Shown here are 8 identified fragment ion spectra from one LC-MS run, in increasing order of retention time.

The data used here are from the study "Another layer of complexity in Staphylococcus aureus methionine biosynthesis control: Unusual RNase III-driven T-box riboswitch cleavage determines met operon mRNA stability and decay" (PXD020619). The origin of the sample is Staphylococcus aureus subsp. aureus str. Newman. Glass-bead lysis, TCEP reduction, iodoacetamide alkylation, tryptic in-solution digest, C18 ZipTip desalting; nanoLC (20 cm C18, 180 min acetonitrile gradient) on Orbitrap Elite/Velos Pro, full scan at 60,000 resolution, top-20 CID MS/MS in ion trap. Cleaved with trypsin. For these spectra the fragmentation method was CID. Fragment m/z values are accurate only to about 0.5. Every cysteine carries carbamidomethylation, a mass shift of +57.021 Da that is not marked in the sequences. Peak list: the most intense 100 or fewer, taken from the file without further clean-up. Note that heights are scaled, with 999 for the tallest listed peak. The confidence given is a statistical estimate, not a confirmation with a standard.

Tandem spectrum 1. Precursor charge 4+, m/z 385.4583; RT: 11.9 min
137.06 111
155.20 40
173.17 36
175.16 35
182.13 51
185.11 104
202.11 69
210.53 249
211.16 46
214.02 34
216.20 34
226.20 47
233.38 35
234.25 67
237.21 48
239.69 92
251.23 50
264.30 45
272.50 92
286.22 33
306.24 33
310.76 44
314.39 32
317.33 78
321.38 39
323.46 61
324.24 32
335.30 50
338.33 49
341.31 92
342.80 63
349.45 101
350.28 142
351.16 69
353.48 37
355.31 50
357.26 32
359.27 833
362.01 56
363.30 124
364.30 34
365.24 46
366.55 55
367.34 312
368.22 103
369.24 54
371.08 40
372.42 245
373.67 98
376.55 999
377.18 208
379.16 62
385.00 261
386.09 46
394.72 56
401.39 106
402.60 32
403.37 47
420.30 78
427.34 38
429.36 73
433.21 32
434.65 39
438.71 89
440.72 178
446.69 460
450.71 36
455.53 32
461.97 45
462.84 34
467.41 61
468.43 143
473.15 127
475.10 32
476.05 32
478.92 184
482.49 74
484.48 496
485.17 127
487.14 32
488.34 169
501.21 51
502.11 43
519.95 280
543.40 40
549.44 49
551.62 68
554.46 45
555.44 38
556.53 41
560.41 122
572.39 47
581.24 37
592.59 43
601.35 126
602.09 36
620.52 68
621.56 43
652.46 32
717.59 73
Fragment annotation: 155.20 (y1), 226.20 (y2), 363.30 (y3), 420.30 (y4), 359.27 (y7^2+), 484.48 (y9^2+), 519.95 (y10^2+), 601.35 (y11^2+), 401.39 (y11^3+), 446.69 (y12^3+), 202.11 (b2), 501.21 (b4), 572.39 (b5), 560.41 (b10^2+), 438.71 (b12^3+), 137.06 (y1-18), 185.11 (b2-17), 364.30 (y3 iso1)
Best candidate: SNK[Label:13C(6)15N(2)]YANK[Label:13C(6)15N(2)]PAEGHAK[Label:13C(6)15N(2)]
ID confidence: 99%
Other candidates: -
Calculated mass: 1537.8063 Da

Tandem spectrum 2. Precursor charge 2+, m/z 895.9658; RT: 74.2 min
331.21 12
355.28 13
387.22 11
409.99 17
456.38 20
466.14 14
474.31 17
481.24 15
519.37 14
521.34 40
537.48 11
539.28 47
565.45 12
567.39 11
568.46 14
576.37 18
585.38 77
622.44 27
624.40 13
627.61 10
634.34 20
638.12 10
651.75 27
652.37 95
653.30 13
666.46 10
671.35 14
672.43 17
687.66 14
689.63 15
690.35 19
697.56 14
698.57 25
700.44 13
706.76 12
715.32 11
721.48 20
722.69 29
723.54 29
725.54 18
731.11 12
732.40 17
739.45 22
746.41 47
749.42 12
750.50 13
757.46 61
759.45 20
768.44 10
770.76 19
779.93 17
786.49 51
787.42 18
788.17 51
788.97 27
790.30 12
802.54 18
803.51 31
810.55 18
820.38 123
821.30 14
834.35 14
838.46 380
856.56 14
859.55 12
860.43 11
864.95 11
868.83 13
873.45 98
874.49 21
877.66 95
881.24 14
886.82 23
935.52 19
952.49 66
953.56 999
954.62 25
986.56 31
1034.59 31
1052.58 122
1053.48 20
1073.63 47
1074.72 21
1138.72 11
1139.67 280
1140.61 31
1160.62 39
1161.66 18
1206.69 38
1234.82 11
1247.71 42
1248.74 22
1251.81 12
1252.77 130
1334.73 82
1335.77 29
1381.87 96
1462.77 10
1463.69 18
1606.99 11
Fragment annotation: 456.38 (y4), 585.38 (y5), 757.46 (y7), 953.56 (y9), 1052.58 (y10), 1139.67 (y11), 1252.77 (y12), 1381.87 (y13), 759.45 (y14^2+), 788.17 (y15^2+), 539.28 (b5), 652.37 (b6), 838.46 (b8), 1206.69 (b12), 521.34 (b5-18), 634.34 (b6-18), 721.48 (b7-18), 820.38 (b8-18), 1073.63 (b11-18), 653.30 (b6 iso1), 821.30 (b8-18 iso1), 954.62 (y9 iso1), 1053.48 (y10 iso1), 1140.61 (y11 iso1)
Best candidate: DTGK[Label:13C(6)15N(2)]EISVPVGDETLGR[Label:13C(6)15N(4)]
ID confidence: 99%
Other candidates: -
Calculated mass: 1789.9177 Da

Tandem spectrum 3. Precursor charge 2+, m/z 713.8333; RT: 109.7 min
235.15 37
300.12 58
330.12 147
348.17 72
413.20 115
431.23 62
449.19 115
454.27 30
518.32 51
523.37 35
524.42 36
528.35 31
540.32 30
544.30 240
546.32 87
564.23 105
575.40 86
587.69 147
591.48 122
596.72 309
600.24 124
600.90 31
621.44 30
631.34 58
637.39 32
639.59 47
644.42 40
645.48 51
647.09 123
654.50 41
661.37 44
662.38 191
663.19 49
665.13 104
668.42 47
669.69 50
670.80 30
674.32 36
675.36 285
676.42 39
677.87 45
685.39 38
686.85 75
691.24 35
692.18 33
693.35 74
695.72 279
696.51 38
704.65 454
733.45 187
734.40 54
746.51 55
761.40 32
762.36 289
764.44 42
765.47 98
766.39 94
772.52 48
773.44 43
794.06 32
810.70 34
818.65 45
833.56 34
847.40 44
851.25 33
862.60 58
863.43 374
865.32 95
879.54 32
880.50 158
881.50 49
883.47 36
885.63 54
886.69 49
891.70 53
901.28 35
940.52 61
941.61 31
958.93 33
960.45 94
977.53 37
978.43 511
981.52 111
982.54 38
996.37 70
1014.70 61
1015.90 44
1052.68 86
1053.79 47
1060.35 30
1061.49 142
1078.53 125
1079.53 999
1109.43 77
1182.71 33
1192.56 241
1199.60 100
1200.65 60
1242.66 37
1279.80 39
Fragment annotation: 300.12 (y2), 413.20 (y3), 544.30 (y4), 675.36 (y5), 762.36 (y6), 863.43 (y7), 978.43 (y8), 1079.53 (y9), 1192.56 (y10), 596.72 (y10^2+), 235.15 (b2), 348.17 (b3), 449.19 (b4), 564.23 (b5), 883.47 (b8), 1242.66 (b11), 960.45 (y8-18), 1061.49 (y9-18), 330.12 (b3-18), 431.23 (b4-18), 546.32 (b5-18), 865.32 (b8-18), 996.37 (b9-18), 1109.43 (b10-18), 704.65 (precursor-18^2+), 676.42 (y5 iso1)
Best candidate: FSITDTSMMLDR[Label:13C(6)15N(4)]
ID confidence: 99%
Other candidates: -
Calculated mass: 1425.6508 Da

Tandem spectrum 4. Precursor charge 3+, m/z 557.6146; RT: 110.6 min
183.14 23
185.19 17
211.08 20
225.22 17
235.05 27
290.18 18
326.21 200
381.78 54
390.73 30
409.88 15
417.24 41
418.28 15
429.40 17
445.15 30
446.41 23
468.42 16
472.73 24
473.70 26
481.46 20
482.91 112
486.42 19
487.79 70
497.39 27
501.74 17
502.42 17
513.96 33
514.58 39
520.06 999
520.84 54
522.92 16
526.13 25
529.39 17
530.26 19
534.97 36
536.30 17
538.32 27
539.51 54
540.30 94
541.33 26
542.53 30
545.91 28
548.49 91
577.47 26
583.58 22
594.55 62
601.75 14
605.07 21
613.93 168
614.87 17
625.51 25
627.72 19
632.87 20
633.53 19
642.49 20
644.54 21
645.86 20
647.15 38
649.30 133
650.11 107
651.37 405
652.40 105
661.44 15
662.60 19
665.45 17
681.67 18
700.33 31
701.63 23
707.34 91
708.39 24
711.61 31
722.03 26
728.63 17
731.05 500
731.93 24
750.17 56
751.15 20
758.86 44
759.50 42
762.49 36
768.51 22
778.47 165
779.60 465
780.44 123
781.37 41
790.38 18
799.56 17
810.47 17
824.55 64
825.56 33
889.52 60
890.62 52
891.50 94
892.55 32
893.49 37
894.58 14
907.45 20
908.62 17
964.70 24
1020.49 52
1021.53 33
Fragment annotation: 417.24 (y3), 651.37 (y5), 326.21 (y5^2+), 780.44 (y6), 893.49 (y7), 482.91 (y8^2+), 540.30 (y9^2+), 613.93 (y10^2+), 649.30 (y11^2+), 731.05 (y12^2+), 779.60 (y13^2+), 520.06 (y13^3+), 707.34 (b6), 778.47 (b7), 891.50 (b8), 1020.49 (b9), 758.86 (b13^2+), 183.14 (a2), 418.28 (y3 iso1), 652.40 (y5 iso1), 708.39 (b6 iso1), 781.37 (y6 iso1), 892.55 (b8 iso1), 894.58 (y7 iso1), 1021.53 (b9 iso1)
Best candidate: LPYAFDALEPHFDK[Label:13C(6)15N(2)]
ID confidence: 99%
Other candidates: -
Calculated mass: 1669.8232 Da

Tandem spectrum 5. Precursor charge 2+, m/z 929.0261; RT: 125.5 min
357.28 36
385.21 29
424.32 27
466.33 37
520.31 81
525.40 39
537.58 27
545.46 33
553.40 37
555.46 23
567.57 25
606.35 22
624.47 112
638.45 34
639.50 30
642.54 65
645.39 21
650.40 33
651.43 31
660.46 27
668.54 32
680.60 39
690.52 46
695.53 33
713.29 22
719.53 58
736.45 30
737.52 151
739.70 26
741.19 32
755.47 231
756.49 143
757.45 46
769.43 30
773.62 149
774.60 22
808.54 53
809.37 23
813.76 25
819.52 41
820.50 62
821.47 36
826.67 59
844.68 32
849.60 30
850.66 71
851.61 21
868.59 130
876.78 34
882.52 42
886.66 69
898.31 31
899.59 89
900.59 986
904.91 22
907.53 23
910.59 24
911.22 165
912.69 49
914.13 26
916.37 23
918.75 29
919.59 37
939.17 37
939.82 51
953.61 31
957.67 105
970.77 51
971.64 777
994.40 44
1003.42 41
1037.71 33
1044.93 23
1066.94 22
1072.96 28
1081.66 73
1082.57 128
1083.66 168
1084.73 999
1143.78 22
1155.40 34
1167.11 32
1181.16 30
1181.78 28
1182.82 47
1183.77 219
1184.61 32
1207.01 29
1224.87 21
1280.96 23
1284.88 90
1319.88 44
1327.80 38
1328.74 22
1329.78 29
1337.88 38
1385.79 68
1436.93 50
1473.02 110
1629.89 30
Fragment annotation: 357.28 (y3), 520.31 (y4), 690.52 (y6), 900.59 (y8), 971.64 (y9), 1084.73 (y10), 1183.77 (y11), 1284.88 (y12), 1385.79 (y13), 773.62 (b8), 886.66 (b9), 957.67 (b10), 1224.87 (b13), 1337.88 (b14), 953.61 (y9-18), 555.46 (b6-18), 755.47 (b8-18), 868.59 (b9-18), 1319.88 (b14-18), 545.46 (a6), 1473.02 (y14 or a15), 756.49 (b8-18 iso1), 774.60 (b8 iso1), 1184.61 (y11 iso1)
Best candidate: ISALSTTVLAPLGIYSDK[Label:13C(6)15N(2)]
ID confidence: 99%
Other candidates: -
Calculated mass: 1856.0386 Da

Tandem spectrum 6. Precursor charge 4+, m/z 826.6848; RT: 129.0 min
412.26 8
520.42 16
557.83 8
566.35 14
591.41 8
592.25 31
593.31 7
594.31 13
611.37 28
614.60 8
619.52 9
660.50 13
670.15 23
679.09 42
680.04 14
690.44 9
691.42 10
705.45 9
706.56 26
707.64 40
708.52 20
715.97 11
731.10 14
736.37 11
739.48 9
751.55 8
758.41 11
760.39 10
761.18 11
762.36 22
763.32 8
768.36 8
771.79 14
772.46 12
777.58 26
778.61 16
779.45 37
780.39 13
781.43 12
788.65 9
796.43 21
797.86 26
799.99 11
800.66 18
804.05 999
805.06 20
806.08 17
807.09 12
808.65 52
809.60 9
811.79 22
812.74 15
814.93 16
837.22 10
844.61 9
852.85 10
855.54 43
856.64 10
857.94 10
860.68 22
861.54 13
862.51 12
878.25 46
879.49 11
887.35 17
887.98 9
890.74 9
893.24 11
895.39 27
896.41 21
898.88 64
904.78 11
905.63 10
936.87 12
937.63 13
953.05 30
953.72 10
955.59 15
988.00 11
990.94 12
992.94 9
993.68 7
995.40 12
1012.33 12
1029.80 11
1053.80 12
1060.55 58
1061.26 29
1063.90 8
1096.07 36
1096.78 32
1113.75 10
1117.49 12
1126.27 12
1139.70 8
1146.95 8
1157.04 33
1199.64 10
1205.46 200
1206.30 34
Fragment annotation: 706.56 (y6), 777.58 (y7), 1157.04 (y21^2+), 1205.46 (y22^2+), 804.05 (y22^3+), 611.37 (b5), 796.43 (b7), 895.39 (b8), 779.45 (b7-17), 778.61 (y7 iso1), 780.39 (b7-17 iso1)
Best candidate: AFDNYNAVPPATGIVHQVNLEYLASVVHVR[Label:13C(6)15N(4)]
ID confidence: 99%
Other candidates: -
Calculated mass: 3302.7076 Da

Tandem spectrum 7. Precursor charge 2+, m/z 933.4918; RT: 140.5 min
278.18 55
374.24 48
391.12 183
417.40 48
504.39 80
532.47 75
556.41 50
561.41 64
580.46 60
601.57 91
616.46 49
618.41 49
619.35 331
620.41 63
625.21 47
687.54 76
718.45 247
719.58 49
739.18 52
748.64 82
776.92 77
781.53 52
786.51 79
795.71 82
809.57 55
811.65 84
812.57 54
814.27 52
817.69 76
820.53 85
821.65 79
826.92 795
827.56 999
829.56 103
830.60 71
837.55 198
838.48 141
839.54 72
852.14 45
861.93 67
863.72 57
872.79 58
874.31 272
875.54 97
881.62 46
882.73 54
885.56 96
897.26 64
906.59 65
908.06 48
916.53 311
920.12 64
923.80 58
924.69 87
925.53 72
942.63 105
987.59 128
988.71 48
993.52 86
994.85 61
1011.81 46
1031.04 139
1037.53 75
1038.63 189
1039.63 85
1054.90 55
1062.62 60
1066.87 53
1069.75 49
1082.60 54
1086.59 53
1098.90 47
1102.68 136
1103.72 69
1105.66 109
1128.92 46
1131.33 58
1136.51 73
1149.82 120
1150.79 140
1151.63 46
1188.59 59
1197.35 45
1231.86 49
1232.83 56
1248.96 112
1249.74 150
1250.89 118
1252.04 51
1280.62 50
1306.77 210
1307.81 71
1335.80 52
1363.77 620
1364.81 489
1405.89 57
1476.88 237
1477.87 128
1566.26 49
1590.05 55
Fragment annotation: 417.40 (y3), 837.55 (y7), 1037.53 (y9), 1150.79 (y10), 826.92 (y14^2+), 829.56 (b7), 942.63 (b8), 1086.59 (b10), 1249.74 (b11), 820.53 (y7-17), 906.59 (y8-18), 811.65 (b7-18), 1069.75 (b10-17), 1231.86 (b11-18), 1232.83 (b11-17), 1151.63 (y10 iso1), 1250.89 (b11 iso1)
Best candidate: TLPFEQILSGYAEVYK[Label:13C(6)15N(2)]
ID confidence: 99%
Other candidates: -
Calculated mass: 1864.9702 Da

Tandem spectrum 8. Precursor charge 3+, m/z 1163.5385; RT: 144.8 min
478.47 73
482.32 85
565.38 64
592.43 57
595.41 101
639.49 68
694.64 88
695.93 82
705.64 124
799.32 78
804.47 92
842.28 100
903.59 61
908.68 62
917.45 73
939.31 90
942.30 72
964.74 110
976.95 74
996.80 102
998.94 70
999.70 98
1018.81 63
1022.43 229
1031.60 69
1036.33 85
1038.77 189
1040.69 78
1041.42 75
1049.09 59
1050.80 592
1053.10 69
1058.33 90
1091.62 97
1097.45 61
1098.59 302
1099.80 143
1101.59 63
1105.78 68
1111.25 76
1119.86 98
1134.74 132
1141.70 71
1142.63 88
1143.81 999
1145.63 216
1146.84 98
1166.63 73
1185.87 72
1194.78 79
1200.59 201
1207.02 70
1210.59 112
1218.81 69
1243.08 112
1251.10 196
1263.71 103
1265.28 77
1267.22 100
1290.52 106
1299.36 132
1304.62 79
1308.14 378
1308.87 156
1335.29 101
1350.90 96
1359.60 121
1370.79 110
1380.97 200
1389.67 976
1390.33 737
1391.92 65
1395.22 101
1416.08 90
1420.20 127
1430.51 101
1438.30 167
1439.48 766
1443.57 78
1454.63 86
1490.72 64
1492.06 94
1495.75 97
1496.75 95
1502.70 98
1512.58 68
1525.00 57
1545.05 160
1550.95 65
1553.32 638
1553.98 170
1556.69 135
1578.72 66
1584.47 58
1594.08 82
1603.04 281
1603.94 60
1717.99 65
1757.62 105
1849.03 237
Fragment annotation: 964.74 (y18^2+), 1022.43 (y19^2+), 1050.80 (y20^2+), 1143.81 (y21^2+), 1308.14 (y24^2+), 1439.48 (y26^2+), 1553.32 (y28^2+), 1603.04 (y29^2+), 1111.25 (b20^2+), 1578.72 (y15-18), 1041.42 (y20-18^2+), 482.32 (b5-17), 1335.29 (b24-18^2+), 1389.67 (b12 or y25^2+), 1495.75 (y14 or y27^2+)
Best candidate: ANVVDIVYDTIWGDSEDTVQTEHVGEDTASSK[Label:13C(6)15N(2)]
ID confidence: 90%
Other candidates: -
Calculated mass: 3487.5994 Da